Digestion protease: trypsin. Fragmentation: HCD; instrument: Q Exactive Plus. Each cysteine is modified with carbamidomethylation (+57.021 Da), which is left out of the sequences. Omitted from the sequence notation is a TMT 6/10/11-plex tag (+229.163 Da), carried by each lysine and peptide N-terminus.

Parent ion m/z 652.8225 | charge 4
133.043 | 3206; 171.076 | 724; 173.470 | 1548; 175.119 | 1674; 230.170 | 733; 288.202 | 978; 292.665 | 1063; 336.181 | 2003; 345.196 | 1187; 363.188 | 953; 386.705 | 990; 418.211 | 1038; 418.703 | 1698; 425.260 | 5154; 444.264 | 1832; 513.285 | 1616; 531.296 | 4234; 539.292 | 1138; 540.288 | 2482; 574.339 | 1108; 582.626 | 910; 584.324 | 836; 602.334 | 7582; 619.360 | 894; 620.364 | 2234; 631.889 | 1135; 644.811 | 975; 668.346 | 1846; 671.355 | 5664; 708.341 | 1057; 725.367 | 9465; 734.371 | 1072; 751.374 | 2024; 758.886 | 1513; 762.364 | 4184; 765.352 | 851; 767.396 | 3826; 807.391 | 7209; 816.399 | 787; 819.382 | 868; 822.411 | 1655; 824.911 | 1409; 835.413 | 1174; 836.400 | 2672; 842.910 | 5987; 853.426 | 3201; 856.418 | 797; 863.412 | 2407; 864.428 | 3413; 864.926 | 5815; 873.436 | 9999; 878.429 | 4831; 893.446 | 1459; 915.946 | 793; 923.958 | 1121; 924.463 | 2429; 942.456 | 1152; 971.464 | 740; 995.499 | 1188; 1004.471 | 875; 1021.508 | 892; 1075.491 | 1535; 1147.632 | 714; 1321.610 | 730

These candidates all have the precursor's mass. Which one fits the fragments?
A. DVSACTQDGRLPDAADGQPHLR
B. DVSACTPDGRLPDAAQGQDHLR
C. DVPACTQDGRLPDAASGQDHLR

B. Matching b and y ions: 14 for A, 27 for B and 12 for C.

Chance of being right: 99%
Assigned peaks: 873.436 y16²⁺ | 725.367 y6 | 602.334 b4 | 807.391 b13²⁺ | 842.910 b14²⁺ | 864.926 y16-NH3²⁺ | 425.260 y3 | 878.429 b15²⁺ | 531.296 b3 | 762.364 b5 | 767.396 y14²⁺ | 864.428 y16-H2O²⁺ | 133.043 imm C(cam) | 853.426 y7 | 836.400 y7-NH3 | 540.288 y4 | 924.463 y8 | 863.412 b6 | 668.346 y5 | 444.264 b2 | 418.703 y7-NH3²⁺ | 175.119 y1 | 513.285 b3-H2O | 1075.491 b8 | 758.886 y14-NH3²⁺ | 824.911 y15²⁺ | 995.499 y9 | 345.196 b1 | 835.413 y7-H2O | 942.456 b16²⁺ | 539.292 internal PDGRL | 923.958 y17²⁺ | 574.339 a4 | 734.371 a5 | 708.341 y6-NH3 | 418.211 y7-H2O²⁺ | 288.202 y2 | 644.811 b10²⁺ | 363.188 y6²⁺ | 582.626 y16³⁺ | 584.324 b4-H2O | 816.399 y15-NH3²⁺ | 230.170 whole tag